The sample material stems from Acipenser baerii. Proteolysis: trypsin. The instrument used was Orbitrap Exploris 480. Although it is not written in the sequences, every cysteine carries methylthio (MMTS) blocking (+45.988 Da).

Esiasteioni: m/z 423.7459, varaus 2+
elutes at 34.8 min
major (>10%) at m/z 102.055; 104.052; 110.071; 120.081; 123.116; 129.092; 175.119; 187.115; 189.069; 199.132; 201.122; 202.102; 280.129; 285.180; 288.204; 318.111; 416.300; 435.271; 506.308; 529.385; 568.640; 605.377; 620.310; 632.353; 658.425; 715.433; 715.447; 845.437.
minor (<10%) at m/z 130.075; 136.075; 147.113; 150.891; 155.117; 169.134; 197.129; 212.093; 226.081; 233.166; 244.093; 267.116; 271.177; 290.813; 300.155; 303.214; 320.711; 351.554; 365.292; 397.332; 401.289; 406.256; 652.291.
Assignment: MGEIIKR (confidence 99%)
Modified residues: none | Chemical formula: C36H67N11O10S | Theoretical neutral mass: 845.4793 Da | Error: -2.4 ppm | Matched intensity: 36% | Backbone bonds with an ion: 6 of 6 | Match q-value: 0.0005 | Cleavage: one end was not made by the enzyme
Peak labels: 715.447 -> y6, 104.052 -> immonium M, 175.119 -> y1, 529.385 -> y4, 416.300 -> y3, 189.069 -> b2, 658.425 -> y5, 318.111 -> b3, 102.055 -> immonium E, 320.711 -> y5-H2O(2+), 303.214 -> y2, 300.155 -> internal-GEI